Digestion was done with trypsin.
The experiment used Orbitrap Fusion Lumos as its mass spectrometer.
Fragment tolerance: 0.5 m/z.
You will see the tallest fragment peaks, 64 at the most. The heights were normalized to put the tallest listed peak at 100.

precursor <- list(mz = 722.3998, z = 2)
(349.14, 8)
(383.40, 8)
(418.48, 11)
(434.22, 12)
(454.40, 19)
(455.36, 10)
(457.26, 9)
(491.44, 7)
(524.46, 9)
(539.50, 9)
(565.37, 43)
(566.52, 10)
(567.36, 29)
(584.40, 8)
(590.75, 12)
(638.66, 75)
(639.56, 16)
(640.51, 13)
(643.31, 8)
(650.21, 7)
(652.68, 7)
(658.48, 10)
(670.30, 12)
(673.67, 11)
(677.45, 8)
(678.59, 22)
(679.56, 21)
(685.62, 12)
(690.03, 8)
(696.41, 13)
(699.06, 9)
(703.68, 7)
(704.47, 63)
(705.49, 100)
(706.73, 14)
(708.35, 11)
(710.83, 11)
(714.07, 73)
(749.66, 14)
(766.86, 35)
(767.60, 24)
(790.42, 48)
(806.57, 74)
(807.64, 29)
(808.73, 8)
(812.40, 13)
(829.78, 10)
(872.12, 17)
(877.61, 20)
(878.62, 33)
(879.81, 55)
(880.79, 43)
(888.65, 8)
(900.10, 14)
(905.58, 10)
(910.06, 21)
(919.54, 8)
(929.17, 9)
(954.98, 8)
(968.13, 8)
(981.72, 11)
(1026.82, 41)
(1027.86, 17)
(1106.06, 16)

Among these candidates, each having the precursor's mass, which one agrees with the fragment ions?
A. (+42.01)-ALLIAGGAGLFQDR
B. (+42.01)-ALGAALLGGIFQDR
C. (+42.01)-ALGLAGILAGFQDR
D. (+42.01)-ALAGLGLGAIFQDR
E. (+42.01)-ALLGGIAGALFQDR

(+42.01)-ALLGGIAGALFQDR, option E. Matching b and y ions: 9 for A, 9 for B, 8 for C, 10 for D and 13 for E.

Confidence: 99%
Peak assignments: 418.48 y3+, 565.37 y4+, 678.59 y5+, 749.66 y6+, 806.57 y7+, 877.61 y8+, 524.46 y10++, 454.40 b5+, 567.36 b6+, 638.66 b7+, 766.86 b9+, 879.81 b10+, 1026.82 b11+, 539.50 a6+, 566.52 y4+ 13C, 639.56 b7+ 13C, 807.64 y7+ 13C, 1027.86 b11+ 13C